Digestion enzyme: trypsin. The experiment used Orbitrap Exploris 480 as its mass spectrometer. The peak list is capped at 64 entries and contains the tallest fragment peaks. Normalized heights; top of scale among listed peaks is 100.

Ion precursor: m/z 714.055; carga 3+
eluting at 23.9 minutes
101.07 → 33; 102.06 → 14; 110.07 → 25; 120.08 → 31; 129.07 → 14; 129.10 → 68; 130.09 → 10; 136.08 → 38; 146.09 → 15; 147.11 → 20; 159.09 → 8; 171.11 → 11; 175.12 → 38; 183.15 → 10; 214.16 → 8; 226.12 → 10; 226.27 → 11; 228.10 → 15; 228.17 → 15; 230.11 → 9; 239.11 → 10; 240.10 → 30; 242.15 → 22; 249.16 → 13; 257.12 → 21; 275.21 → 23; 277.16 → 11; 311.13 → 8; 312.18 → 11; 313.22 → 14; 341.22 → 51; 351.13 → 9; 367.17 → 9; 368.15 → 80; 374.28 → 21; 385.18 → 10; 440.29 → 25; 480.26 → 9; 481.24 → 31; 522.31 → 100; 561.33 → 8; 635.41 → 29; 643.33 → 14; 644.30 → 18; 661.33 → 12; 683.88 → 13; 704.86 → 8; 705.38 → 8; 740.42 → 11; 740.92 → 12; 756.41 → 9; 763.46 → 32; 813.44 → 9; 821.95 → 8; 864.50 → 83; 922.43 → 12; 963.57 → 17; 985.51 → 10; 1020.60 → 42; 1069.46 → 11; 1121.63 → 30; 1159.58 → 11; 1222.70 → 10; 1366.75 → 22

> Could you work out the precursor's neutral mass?
A neutral mass of 2139.143 Da follows from (m/z − 1.00728) × 3.

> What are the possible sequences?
{"QQQLYIGSTTGVTQLPLHR": 0.99}

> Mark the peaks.
522.31,y4
864.50,y7
368.15,b3-NH3
1020.60,y9
136.08,imm. Y
175.12,y1
101.07,a1
763.46,y6
481.24,b4-NH3
240.10,b2-NH3
1121.63,y10
635.41,y5
110.07,imm. H
242.15,int(QL)
1366.75,y13
257.12,b2
644.30,b5-NH3
963.57,y8
643.33,b5-H2O
249.16,int(LY-CO)
683.88,y13++
661.33,b5
740.92,y14++ iso1
1159.58,b11-H2O
312.18,y2
740.42,y14++
171.11,int(IG)
277.16,int(LY)
1222.70,y11
385.18,b3
239.11,b2-H2O
813.44,b7-H2O
480.26,b4-H2O
756.41,b6-H2O
367.17,b3-H2O
230.11,int(TQ)
561.33,y10++
821.95,y15++
214.16,int(QL-CO)